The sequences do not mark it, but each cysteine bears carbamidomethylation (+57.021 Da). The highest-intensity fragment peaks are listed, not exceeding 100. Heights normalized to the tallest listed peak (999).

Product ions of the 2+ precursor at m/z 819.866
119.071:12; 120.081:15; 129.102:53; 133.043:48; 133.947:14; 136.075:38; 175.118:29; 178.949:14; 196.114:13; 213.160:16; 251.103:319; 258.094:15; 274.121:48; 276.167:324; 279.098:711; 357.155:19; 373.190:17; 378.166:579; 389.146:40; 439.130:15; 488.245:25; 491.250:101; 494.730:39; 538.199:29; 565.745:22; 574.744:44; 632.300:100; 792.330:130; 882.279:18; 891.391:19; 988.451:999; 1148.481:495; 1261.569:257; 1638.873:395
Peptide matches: {"DYVLCPVCGSPDTR": "99%"}
Mods: only the fixed ones; Molecular formula: C68H107N19O24S2; Explained intensity: 87%; From protein: Translation initiation factor 2 subunit beta (eIF-2B, A0A060HU69); Protein positions: 104-117; Organism: Nitrososphaera viennensis; Measured neutral mass: 1637.717 Da
Ion assignments: 133.043 (C(cam) immonium), 136.075 (Y immonium), 175.118 (y1), 213.160 (internal VL), 251.103 (a2), 274.121 (internal LC), 276.167 (y2), 279.098 (b2), 373.190 (internal VLC), 378.166 (b3), 488.245 (y4), 491.250 (b4), 494.730 (y9^2), 565.745 (y10-H2O^2), 574.744 (y10^2), 632.300 (y6), 792.330 (y7), 891.391 (y8), 988.451 (y9), 1148.481 (y10), 1261.569 (y11)

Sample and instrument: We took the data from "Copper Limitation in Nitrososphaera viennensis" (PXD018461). Sampled organism(s): Nitrososphaera viennensis EN76. Recorded for this sample: strain: EN76; material: cells; treatment: copper limitation (TETA chelator); time: 13 days; extract: TRIzol protein extract. The protease here was trypsin. Source instrument: Q Exactive Plus. Note that fragments of known charge are reported as if singly charged.